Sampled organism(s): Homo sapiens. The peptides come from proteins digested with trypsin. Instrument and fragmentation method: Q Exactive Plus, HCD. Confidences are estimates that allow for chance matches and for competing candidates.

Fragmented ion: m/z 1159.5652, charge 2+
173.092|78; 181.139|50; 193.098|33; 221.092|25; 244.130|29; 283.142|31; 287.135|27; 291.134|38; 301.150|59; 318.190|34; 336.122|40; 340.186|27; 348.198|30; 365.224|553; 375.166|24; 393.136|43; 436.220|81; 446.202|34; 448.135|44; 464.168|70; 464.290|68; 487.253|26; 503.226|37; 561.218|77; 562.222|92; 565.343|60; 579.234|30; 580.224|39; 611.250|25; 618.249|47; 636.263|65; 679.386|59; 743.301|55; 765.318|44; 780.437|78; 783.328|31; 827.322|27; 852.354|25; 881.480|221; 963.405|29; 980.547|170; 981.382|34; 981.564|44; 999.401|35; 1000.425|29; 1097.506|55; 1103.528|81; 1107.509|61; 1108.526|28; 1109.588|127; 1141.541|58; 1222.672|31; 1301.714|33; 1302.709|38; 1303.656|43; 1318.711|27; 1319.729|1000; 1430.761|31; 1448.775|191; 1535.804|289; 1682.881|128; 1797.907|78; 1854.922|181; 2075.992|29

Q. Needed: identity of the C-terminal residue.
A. The residue is arginine (R).

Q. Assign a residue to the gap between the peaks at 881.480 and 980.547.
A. Gap 99.067: valine (V), residue mass 99.068.

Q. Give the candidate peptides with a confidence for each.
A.
#1 TAAGYGDFSEPLEVTTNTVPSR(+6): very strong

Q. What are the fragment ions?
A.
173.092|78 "b2"; 181.139|50 "y1"; 193.098|33 "GY-CO internal"; 221.092|25 "GY internal"; 244.130|29 "b3"; 283.142|31 "b4-H2O"; 287.135|27 "none"; 291.134|38 "none"; 301.150|59 "b4"; 318.190|34 "none"; 336.122|40 "YGD internal"; 340.186|27 "EPL internal"; 348.198|30 "y3-NH3"; 365.224|553 "y3"; 375.166|24 "none"; 393.136|43 "none"; 436.220|81 "none"; 446.202|34 "b5-H2O"; 448.135|44 "none"; 464.168|70 "none"; 464.290|68 "y4"; 487.253|26 "none"; 503.226|37 "b6-H2O"; 561.218|77 "none"; 562.222|92 "none"; 565.343|60 "y5"; 579.234|30 "none"; 580.224|39 "none"; 611.250|25 "none"; 618.249|47 "b7-H2O"; 636.263|65 "b7"; 679.386|59 "y6"; 743.301|55 "none"; 765.318|44 "b8-H2O"; 780.437|78 "y7"; 783.328|31 "b8"; 827.322|27 "none"; 852.354|25 "b9-H2O"; 881.480|221 "y8"; 963.405|29 "none"; 980.547|170 "y9"; 981.382|34 "b10-H2O"; 981.564|44 "none"; 999.401|35 "b10"; 1000.425|29 "none"; 1097.506|55 "none"; 1103.528|81 "none"; 1107.509|61 "none"; 1108.526|28 "none"; 1109.588|127 "y10"; 1141.541|58 "none"; 1222.672|31 "y11"; 1301.714|33 "y12-H2O"; 1302.709|38 "y12-NH3"; 1303.656|43 "none"; 1318.711|27 "none"; 1319.729|1000 "y12"; 1430.761|31 "y13-H2O"; 1448.775|191 "y13"; 1535.804|289 "y14"; 1682.881|128 "y15"; 1797.907|78 "y16"; 1854.922|181 "y17"; 2075.992|29 "none"

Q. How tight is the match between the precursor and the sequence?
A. The expected m/z is 1159.5658, making the error -0.5 ppm.

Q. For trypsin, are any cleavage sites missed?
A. No missed sites.

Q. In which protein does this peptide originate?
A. Ephrin type-A receptor 4 (EPHA4, P54764), residues 517 to 538.

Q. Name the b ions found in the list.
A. b2, b3, b4, b7, b8 and b10.